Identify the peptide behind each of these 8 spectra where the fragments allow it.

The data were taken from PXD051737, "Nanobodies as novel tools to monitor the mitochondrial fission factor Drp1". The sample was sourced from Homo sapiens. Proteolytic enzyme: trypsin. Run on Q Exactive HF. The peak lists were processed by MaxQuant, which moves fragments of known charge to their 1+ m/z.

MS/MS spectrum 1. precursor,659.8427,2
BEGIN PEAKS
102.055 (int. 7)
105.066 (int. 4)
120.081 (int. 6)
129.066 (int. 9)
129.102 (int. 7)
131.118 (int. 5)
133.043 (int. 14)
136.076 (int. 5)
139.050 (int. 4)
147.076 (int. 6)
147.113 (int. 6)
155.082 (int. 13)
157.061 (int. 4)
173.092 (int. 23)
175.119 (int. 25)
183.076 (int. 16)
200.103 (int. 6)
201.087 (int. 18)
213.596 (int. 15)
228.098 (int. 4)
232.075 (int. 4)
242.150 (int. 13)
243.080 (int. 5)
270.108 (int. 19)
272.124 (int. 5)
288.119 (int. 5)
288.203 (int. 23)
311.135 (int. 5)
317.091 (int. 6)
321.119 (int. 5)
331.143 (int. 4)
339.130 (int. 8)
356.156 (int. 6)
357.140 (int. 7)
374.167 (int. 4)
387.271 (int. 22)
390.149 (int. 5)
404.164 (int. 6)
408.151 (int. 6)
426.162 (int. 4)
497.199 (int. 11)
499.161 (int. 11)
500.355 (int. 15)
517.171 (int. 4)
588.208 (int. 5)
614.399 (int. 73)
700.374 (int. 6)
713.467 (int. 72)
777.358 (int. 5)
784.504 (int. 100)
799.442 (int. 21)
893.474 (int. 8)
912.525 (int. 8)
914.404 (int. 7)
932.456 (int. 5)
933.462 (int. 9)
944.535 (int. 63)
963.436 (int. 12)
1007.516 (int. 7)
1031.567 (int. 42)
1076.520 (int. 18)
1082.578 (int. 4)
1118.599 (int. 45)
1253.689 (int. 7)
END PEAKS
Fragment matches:
m/z 175.119: y(1)
m/z 288.203: y(2)
m/z 387.271: y(3)
m/z 500.355: y(4)
m/z 614.399: y(5)
m/z 713.467: y(6)
m/z 784.504: y(7)
m/z 944.535: y(8)
m/z 1031.567: y(9)
m/z 1118.599: y(10)
m/z 201.087: b(2)
m/z 288.119: b(3)
m/z 183.076: b(2)-18
m/z 270.108: b(3)-18
m/z 357.140: b(4)-18
m/z 517.171: b(5)-18
m/z 588.208: b(6)-18
m/z 914.404: b(9)-18
m/z 102.055: a(1)
m/z 173.092: a(2)
m/z 232.075: C[+57.0215]A internal
m/z 331.143: C[+57.0215]AV internal
m/z 133.043: C(cam) immonium
Candidate: EASSC[+57.0215]AVNLVLR (very high, 99%)
Precursor error: -0.2 ppm
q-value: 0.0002
Source protein: STE20/SPS1-related proline-alanine-rich protein kinase (STK39, Q9UEW8)
Neutral mass: 1317.671 Da
Order taken from the database: E1-A2

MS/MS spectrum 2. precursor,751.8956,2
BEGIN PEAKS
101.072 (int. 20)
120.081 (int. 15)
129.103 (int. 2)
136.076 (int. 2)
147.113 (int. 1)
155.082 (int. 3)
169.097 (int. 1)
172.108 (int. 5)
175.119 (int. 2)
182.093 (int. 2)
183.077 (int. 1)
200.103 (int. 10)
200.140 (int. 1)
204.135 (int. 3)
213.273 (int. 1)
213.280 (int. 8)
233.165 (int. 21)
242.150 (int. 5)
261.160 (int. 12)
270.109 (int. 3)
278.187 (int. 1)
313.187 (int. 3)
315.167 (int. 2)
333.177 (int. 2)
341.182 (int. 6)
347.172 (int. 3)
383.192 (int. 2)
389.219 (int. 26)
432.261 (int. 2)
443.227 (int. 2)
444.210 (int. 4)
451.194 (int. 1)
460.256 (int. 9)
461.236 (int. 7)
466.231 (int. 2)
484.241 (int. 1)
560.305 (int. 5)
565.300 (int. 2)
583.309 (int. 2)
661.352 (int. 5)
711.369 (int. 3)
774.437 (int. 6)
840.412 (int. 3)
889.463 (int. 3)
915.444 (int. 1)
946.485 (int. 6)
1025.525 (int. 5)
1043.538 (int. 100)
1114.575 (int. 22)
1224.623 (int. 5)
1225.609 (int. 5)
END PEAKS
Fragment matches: nothing assigned
Candidate: unknown
Neutral mass: 1501.777 Da

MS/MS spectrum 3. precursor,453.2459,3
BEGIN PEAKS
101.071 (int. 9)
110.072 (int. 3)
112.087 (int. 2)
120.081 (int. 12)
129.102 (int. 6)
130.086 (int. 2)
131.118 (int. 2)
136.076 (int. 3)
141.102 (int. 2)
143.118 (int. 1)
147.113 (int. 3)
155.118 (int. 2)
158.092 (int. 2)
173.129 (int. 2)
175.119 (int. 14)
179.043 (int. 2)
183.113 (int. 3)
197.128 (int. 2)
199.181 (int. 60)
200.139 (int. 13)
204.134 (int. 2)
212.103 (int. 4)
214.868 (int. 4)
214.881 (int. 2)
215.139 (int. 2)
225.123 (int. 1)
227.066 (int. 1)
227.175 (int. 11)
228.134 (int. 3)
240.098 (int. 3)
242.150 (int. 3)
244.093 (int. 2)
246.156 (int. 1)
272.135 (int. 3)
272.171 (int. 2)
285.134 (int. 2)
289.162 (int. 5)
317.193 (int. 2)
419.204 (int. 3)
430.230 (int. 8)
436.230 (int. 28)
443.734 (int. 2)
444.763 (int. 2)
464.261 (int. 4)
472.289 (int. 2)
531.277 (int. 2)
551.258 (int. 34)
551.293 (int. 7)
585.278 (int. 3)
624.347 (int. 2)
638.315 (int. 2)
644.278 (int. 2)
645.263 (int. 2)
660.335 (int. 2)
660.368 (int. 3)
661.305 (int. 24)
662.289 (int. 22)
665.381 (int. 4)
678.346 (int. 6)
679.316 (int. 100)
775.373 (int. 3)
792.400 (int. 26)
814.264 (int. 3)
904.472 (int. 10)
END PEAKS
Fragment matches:
m/z 175.119: y(1)
m/z 272.171: y(2)
m/z 472.289: y(4)
m/z 660.368: y(6)
m/z 285.134: b(2)
m/z 585.278: b(5)
m/z 158.092: y(1)-17
m/z 228.134: y(4)-17^2
m/z 101.071: Q immonium
m/z 110.072: H immonium
m/z 112.087: R-17 immonium
m/z 120.081: F immonium
Candidate: HFTQALSTVTPR (high, 90%)
Precursor error: +0.6 ppm
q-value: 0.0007
Source protein: ATPase family gene 2 protein homolog A (AFG2A, Q8NB90)
Neutral mass: 1356.716 Da
Order taken from the database: H1-F2, T3-A5, S7-T8, V9-T10

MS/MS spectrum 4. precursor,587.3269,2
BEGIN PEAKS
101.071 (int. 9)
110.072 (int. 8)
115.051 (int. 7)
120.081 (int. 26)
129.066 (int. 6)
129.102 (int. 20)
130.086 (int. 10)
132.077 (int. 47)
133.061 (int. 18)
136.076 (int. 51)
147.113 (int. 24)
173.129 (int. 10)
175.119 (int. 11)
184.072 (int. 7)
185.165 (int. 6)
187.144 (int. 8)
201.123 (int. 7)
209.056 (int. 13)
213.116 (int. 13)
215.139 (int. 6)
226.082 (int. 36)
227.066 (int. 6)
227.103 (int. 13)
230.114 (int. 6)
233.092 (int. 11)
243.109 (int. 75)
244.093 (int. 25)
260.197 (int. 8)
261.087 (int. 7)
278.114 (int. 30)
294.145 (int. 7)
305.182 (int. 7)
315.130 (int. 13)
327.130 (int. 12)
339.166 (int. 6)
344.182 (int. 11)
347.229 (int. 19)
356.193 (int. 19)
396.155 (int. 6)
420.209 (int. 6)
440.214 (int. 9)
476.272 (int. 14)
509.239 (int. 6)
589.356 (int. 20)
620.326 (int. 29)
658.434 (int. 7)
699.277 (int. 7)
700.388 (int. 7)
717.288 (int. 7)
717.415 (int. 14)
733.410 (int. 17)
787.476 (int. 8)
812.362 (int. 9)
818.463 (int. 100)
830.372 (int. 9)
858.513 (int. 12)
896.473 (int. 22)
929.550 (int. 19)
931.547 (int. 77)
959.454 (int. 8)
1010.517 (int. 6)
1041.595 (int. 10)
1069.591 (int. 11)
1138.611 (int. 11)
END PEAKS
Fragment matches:
m/z 147.113: y(1)
m/z 260.197: y(2)
m/z 347.229: y(3)
m/z 476.272: y(4)
m/z 589.356: y(5)
m/z 717.415: y(6)
m/z 818.463: y(7)
m/z 931.547: y(8)
m/z 243.109: b(2)
m/z 356.193: b(3)
m/z 129.102: y(1)-18
m/z 130.086: y(1)-17
m/z 700.388: y(6)-17
m/z 1041.595: y(9)-18
m/z 226.082: b(2)-17
m/z 339.166: b(3)-17
m/z 440.214: b(4)-17
m/z 1010.517: b(9)-17
m/z 173.129: SL-28 internal
m/z 187.144: IT-28 internal
m/z 201.123: SL internal
m/z 215.139: IT internal
m/z 230.114: TQ internal
m/z 101.071: Q immonium
Candidate: NQITQLESLK (very high, 99%)
Precursor error: -0.7 ppm
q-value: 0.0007
Source protein: Centrosomal protein of 55 kDa (CEP55, Q53EZ4)
Neutral mass: 1172.639 Da
Order taken from the database: N1-Q2

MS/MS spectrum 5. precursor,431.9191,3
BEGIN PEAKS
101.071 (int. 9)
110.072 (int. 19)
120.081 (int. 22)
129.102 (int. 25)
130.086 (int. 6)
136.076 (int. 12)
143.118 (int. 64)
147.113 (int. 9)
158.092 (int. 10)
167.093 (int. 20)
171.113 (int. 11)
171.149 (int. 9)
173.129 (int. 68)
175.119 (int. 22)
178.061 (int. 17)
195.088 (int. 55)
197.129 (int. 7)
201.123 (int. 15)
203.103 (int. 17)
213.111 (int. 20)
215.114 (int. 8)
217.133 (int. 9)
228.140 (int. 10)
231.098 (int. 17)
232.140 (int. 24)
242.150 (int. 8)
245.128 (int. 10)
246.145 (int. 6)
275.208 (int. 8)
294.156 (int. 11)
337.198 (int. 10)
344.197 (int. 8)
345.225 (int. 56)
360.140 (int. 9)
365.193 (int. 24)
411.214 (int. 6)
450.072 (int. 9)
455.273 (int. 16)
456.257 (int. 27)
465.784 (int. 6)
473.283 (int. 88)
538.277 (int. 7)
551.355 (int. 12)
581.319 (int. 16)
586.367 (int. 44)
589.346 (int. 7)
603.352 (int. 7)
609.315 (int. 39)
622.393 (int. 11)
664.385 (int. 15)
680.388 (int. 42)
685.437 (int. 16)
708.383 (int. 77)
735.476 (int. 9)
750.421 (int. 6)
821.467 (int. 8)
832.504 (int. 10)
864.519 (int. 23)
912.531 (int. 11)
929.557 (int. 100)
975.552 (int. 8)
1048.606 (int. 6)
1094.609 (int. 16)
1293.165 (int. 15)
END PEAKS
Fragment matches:
m/z 175.119: y(1)
m/z 232.140: y(2)
m/z 345.225: y(3)
m/z 473.283: y(4)
m/z 586.367: y(5)
m/z 685.437: y(6)
m/z 832.504: y(7)
m/z 929.557: y(8)
m/z 171.113: b(2)
m/z 365.193: b(4)
m/z 609.315: b(6)
m/z 708.383: b(7)
m/z 821.467: b(8)
m/z 158.092: y(1)-17
m/z 215.114: y(2)-17
m/z 455.273: y(4)-18
m/z 456.257: y(4)-17
m/z 912.531: y(8)-17
m/z 143.118: a(2)
m/z 337.198: a(4)
m/z 581.319: a(6)
m/z 680.388: a(7)
m/z 167.093: GH-28 internal
m/z 195.088: GH internal
m/z 217.133: PF-28 internal
m/z 242.150: IQ internal
m/z 245.128: PF internal
m/z 294.156: VGH internal
m/z 344.197: PFV internal
m/z 101.071: Q immonium
m/z 110.072: H immonium
m/z 120.081: F immonium
Candidate: AVGHPFVIQLGR (very high, 99%)
Precursor error: +0.1 ppm
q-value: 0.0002
Source protein: Exportin-1 (XPO1, O14980)
Neutral mass: 1292.735 Da
Order taken from the database: A1-V2, G3-H4

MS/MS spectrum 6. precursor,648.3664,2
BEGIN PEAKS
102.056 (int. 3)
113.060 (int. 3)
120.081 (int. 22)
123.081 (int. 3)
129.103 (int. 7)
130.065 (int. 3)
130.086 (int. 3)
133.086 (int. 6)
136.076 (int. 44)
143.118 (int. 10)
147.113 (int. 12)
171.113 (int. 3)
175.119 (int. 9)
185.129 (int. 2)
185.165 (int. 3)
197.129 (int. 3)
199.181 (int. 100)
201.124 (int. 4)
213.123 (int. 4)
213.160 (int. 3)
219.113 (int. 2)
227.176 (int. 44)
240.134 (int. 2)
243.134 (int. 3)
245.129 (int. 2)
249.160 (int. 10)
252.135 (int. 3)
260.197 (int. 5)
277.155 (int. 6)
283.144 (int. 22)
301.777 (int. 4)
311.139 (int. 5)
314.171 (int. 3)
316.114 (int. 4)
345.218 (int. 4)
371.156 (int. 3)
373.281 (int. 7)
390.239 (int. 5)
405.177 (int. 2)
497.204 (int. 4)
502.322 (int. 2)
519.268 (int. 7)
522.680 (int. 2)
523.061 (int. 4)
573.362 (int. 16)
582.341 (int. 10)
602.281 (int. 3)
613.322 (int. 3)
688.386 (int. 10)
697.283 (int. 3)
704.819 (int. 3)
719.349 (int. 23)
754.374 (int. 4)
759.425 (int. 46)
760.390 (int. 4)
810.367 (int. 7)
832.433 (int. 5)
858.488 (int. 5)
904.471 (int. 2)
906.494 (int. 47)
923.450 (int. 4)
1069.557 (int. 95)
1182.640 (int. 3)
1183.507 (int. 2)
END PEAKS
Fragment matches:
m/z 147.113: y(1)
m/z 260.197: y(2)
m/z 373.281: y(3)
m/z 502.322: y(4)
m/z 573.362: y(5)
m/z 688.386: y(6)
m/z 759.425: y(7)
m/z 906.494: y(8)
m/z 1069.557: y(9)
m/z 1182.640: y(10)
m/z 227.176: b(2)
m/z 390.239: b(3)
m/z 923.450: b(8)
m/z 129.103: y(1)-18
m/z 130.086: y(1)-17
m/z 199.181: a(2)
m/z 219.113: FA internal
m/z 243.134: EL internal
m/z 249.160: IY-28 internal
m/z 277.155: IY internal
m/z 283.144: YF-28 internal
m/z 311.139: YF internal
m/z 314.171: AEL internal
m/z 316.114: DAE internal
m/z 405.177: FADA internal
m/z 497.204: YFAD internal
m/z 102.056: E immonium
m/z 120.081: F immonium
m/z 136.076: Y immonium
Candidate: IIYFADAELLK (very high, 99%)
Precursor error: +0.7 ppm
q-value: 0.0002
Source protein: E3 ubiquitin-protein ligase TRIP12 (TRIP12, Q14669)
Neutral mass: 1294.718 Da
Order taken from the database: none

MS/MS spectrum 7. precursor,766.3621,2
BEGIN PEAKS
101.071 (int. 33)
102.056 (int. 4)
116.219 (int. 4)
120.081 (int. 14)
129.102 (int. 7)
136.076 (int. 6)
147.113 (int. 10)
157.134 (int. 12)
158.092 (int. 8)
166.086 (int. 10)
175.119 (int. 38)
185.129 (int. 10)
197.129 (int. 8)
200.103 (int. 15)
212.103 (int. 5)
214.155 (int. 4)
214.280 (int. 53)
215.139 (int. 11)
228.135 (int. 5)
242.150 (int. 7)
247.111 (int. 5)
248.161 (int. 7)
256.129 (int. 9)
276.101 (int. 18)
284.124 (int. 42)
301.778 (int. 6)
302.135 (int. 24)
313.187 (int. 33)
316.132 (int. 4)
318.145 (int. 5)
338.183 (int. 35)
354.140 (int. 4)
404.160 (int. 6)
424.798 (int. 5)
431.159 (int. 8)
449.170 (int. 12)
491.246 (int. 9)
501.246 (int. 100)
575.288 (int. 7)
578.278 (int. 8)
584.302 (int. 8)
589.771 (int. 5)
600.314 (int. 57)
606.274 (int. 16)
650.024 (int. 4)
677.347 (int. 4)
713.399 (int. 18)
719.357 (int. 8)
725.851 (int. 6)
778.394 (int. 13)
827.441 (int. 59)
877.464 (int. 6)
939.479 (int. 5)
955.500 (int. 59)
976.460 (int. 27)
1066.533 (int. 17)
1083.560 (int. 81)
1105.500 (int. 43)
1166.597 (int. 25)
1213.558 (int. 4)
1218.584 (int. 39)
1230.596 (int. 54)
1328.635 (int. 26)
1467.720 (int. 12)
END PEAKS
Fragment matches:
m/z 175.119: y(1)
m/z 338.183: y(2)
m/z 501.246: y(3)
m/z 600.314: y(4)
m/z 713.399: y(5)
m/z 827.441: y(6)
m/z 955.500: y(7)
m/z 1083.560: y(8)
m/z 1230.596: y(9)
m/z 302.135: b(3)
m/z 449.170: b(4)
m/z 158.092: y(1)-17
m/z 1066.533: y(8)-17
m/z 1166.597: y(9)-64
m/z 1213.558: y(9)-17
m/z 284.124: b(3)-18
m/z 431.159: b(4)-18
m/z 228.135: NL internal
m/z 247.111: VM[+15.9949] internal
m/z 276.101: M[+15.9949]Q internal
m/z 404.160: M[+15.9949]QQ internal
m/z 101.071: Q immonium
m/z 136.076: Y immonium
Candidate: DSVM[+15.9949]QQNLVYYR (very high, 99%)
Precursor error: -2.6 ppm
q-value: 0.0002
Source protein: Endoplasmic reticulum protein SC65 (P3H4, Q92791)
Neutral mass: 1530.710 Da
Order taken from the database: D1-V3

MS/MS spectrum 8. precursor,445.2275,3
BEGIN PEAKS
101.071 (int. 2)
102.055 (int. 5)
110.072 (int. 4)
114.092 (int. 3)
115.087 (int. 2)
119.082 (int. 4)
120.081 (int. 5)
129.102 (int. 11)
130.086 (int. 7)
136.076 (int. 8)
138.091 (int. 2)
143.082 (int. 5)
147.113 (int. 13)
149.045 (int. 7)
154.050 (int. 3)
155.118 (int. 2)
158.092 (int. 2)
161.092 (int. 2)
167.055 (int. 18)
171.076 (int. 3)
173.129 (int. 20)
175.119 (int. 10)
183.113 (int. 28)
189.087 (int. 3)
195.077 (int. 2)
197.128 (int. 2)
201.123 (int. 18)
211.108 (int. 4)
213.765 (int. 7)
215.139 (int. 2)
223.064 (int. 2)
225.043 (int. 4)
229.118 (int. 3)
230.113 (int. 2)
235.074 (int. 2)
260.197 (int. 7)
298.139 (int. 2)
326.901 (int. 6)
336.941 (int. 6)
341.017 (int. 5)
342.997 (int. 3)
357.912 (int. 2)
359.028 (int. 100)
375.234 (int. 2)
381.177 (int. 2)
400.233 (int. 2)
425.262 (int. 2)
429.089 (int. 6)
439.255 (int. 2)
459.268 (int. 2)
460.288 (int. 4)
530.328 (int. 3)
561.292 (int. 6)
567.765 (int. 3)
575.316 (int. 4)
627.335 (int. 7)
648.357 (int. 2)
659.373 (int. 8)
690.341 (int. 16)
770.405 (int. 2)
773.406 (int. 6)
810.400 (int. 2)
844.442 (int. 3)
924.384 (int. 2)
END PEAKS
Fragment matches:
m/z 175.119: y(1)
m/z 425.262: y(3)
m/z 773.406: y(6)
m/z 844.442: y(7)
m/z 235.074: b(2)
m/z 158.092: y(1)-17
m/z 171.076: b(2)-64
m/z 101.071: Q immonium
m/z 110.072: H immonium
m/z 136.076: Y immonium
Candidate: SM[+15.9949]IAAAGYQHIR (high, 90%)
Precursor error: -0.1 ppm
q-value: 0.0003
Source protein: Target of rapamycin complex subunit LST8 (MLST8, Q9BVC4)
Neutral mass: 1332.661 Da
Order taken from the database: S1-M2, I3-A5, G7-Q9, H10-I11